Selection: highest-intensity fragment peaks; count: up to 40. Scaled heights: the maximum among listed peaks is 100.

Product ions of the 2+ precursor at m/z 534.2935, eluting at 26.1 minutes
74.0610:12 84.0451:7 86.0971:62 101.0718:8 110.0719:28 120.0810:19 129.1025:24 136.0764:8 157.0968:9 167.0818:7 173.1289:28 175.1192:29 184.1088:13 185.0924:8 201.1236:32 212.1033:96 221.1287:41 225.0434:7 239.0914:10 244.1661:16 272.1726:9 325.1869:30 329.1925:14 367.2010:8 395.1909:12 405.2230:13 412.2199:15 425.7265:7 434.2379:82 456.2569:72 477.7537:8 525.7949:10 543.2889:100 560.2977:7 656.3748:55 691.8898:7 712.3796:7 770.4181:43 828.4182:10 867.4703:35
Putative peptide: ISPNISPSPR [very strong, 99%]
Modified residues: none | Molecular formula: C46H78N14O15 | Error: -4.4 ppm | Cleavages seen: 8 of 9 | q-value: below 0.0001 | Protein's organism: Frankia alni | Order not fixed by the main ion series: P7-S8
Fragment annotation: 86.10: immonium L/I, 157.10: SP-CO internal, 167.08: SP-H2O internal, 173.13: a2+, 175.12: y1+, 184.11: PN-CO internal, 185.09: SP internal, 201.12: b2+, 212.10: PN internal, 272.17: y2+, 325.19: PNI internal, 395.19: b4-NH3+, 412.22: b4+, 425.73: y8-NH3++, 434.24: y8++, 456.26: y4+, 477.75: y9++, 543.29: y5+, 656.37: y6+, 770.42: y7+, 867.47: y8+

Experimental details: Species: Frankia alni ACN14a. Conditions of this sample: strain: ACN14a. Enzyme: trypsin. The experiment used Q Exactive as its mass spectrometer.